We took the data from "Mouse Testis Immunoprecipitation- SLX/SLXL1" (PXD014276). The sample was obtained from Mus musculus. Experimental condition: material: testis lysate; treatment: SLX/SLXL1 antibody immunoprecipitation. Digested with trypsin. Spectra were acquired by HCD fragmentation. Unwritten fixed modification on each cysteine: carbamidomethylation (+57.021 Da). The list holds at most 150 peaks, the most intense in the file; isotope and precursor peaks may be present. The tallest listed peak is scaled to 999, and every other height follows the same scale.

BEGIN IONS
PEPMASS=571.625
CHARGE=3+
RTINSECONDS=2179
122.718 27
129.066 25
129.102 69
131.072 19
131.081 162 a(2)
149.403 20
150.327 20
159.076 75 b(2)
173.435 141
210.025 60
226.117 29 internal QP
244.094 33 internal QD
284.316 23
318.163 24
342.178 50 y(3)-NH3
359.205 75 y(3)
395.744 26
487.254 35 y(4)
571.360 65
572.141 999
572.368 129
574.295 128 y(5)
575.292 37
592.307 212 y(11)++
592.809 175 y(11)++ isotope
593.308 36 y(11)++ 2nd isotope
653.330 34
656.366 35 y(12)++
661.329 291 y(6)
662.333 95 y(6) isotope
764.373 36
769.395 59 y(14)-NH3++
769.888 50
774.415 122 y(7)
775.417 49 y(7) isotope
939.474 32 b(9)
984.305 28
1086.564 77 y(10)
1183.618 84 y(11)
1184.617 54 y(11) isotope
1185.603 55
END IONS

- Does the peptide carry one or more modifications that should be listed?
  No, none.

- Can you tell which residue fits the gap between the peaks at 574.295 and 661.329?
  Delta = 87.034; match: serine (S) (residue mass 87.032).

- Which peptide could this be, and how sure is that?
  - SAQDKPPSQLSSQPSR (confidence 0.99)

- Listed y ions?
  y3, y4, y5, y6, y7, y10, y11 and y12.

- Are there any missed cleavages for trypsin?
  No, none.